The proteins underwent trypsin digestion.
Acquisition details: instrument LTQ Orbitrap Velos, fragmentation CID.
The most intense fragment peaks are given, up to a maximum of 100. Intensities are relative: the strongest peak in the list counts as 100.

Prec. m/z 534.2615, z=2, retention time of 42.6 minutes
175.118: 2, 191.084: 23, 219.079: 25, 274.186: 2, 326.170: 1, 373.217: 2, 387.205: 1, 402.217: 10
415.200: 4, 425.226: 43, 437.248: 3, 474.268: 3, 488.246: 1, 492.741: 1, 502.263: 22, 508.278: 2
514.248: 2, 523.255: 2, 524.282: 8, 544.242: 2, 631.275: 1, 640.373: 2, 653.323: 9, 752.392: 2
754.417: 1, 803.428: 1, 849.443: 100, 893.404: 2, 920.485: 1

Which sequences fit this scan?
M(+15.99)APVESYVR [0.99]

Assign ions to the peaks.
y1: 175.118
a2: 191.084
b2: 219.079
y2: 274.186
int PVE: 326.170
a4: 387.205
b4: 415.200
y7 2+: 425.226
y3: 437.248
p-CH4SO 2+: 502.263
y4: 524.282
b5: 544.242
b6: 631.275
y5: 653.323
y6: 752.392
y7: 849.443
b8: 893.404
y8: 920.485

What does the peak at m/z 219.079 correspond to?
At m/z 219.079 the ion is b2, which denotes the first 2 residues (MA), charge 1+.

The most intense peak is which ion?
m/z 849.443 = y7; the last 7 residues (PVESYVR), charge 1+.